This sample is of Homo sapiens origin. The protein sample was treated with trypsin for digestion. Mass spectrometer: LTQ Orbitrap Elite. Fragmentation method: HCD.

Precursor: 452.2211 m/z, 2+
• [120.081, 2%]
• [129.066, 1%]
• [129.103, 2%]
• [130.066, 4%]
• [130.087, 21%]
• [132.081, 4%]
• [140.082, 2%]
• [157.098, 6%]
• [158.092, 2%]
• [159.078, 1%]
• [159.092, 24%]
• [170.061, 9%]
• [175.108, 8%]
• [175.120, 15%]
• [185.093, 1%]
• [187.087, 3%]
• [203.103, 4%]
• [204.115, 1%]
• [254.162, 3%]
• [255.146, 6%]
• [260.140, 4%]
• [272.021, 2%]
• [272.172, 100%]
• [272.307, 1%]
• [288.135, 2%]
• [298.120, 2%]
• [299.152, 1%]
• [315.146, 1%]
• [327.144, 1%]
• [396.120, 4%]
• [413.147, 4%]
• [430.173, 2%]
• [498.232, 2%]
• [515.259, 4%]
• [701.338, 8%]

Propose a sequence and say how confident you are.
TTWQDPR (prob. 95%)

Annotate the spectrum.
{"175.12": "y1 +R", "272.17": "y2 +P", "515.26": "y4 +QD", "701.34": "y5 +W", "203.10": "b2 +TT", "158.09": "y1-NH3", "254.16": "y2-H2O", "255.15": "y2-NH3", "498.23": "y4-NH3", "185.09": "b2-H2O", "175.11": "a2", "260.14": "int. TW-CO", "288.14": "int. TW", "315.15": "int. WQ", "430.17": "int. WQD", "159.09": "immonium W"}

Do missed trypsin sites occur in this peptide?
The peptide contains none.

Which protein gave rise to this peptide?
WW domain-containing transcription regulator protein 1 (WWTR1, Q9GZV5), residues 150 to 156 (other genes whose proteins hold it: 1).